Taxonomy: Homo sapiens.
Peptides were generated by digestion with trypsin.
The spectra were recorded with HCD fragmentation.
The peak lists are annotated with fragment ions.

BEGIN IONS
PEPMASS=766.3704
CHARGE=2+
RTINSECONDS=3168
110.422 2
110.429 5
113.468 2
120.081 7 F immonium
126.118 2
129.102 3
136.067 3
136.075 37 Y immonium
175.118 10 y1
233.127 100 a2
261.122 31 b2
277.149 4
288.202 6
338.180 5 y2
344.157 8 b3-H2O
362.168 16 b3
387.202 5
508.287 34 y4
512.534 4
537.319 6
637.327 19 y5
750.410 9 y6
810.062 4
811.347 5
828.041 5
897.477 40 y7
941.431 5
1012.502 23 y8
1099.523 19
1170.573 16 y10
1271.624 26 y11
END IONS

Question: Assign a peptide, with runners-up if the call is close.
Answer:
1. PYTASDFIEGIYR (prob. 0.99)

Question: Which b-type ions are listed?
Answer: b2 and b3.

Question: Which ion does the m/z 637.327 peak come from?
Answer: The peak at m/z 637.327 is assigned to y5, which represents the last 5 residues (EGIYR), charge 1+.

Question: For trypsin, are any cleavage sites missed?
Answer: Missed sites: 0.